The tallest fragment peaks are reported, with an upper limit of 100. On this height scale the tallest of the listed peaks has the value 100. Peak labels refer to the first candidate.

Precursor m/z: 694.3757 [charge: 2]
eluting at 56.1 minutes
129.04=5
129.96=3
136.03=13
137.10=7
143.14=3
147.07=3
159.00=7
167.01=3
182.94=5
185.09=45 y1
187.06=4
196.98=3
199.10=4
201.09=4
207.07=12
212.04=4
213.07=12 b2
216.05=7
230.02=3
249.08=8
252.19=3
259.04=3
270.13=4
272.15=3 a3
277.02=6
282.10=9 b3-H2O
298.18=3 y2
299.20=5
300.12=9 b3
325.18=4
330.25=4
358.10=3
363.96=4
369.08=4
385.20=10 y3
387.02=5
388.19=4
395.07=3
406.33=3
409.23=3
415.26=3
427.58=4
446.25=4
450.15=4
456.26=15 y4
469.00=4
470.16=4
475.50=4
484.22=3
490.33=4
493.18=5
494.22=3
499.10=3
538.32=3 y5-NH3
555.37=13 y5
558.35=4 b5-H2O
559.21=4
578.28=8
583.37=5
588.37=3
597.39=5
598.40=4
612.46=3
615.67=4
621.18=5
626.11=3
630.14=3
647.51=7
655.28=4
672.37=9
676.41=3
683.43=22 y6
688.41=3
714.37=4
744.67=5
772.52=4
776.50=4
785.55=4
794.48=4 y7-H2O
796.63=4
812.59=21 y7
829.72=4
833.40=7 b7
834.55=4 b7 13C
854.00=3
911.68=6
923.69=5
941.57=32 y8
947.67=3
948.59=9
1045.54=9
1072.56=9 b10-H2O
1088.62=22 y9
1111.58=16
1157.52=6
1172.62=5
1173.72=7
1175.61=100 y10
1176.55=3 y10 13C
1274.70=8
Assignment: VISFEEQVASIR(+10)
Confidence: 99%
Other possibilities: n/a
Calculated monoisotopic mass: 1386.7382 Da | Precursor mass error: -1.0 ppm | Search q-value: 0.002 | Species: Homo sapiens | Order not fixed by the main ion series: V1-I2

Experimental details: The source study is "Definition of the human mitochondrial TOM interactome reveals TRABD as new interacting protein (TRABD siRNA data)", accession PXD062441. Source species: Homo sapiens. Sample details: strain: HEK293 Flp-In T-REx; material: whole cell lysate; medium: SILAC DMEM high glucose with 10% dialyzed FBS; time: 72 h after siRNA transfection; silac mix: TRABD siRNA versus non-targeting siRNA. Peptides were generated by digestion with trypsin. Acquisition: HCD on Orbitrap Ascend. Fragments were measured at unit resolution, so match them within 0.5 m/z.